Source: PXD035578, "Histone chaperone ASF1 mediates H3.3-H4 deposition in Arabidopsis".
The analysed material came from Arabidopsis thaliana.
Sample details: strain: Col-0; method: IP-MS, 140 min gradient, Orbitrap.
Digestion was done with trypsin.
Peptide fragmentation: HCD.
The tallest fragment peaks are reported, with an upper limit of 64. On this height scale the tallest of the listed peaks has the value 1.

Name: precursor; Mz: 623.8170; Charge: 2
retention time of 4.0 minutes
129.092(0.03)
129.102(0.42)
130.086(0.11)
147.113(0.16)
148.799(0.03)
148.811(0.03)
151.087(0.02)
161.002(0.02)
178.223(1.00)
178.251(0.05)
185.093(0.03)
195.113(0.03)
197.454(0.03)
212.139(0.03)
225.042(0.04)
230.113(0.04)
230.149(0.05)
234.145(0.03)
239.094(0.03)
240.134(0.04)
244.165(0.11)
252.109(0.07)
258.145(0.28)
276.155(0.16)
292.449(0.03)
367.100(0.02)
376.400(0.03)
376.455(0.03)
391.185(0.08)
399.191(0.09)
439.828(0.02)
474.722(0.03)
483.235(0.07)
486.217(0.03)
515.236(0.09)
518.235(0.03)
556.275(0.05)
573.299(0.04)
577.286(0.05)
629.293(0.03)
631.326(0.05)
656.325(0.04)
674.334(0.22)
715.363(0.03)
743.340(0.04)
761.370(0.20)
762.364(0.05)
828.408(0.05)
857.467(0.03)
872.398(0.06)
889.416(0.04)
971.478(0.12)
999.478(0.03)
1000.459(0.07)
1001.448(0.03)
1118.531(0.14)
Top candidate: KTQQSPSVDEK
Match confidence: 0.99
Mods: none
Elemental formula: C51H87N15O21
Monoisotopic mass: 1245.6201 Da
Precursor error: -0.5 ppm
Explained intensity: 51%
Bonds covered: 9 of 10
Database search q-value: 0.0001
Protein match: WD-40 repeat-containing protein MSI4 (MSI4, O22607)
Location: 57-67
Measured neutral mass: 1245.619 Da
Ions assigned:
* 129.102 = y1-H2O+
* 130.086 = y1-NH3+
* 147.113 = y1+
* 185.093 = internal SP
* 212.139 = b2-H2O+
* 230.113 = internal TQ
* 230.149 = b2+
* 258.145 = y2-H2O+
* 276.155 = y2+
* 391.185 = y3+
* 556.275 = b5-NH3+
* 573.299 = b5+
* 577.286 = y5+
* 656.325 = y6-H2O+
* 674.334 = y6+
* 761.370 = y7+
* 872.398 = y8-NH3+
* 889.416 = y8+
* 971.478 = b9+
* 999.478 = y9-H2O+
* 1000.459 = y9-NH3+
* 1118.531 = y10+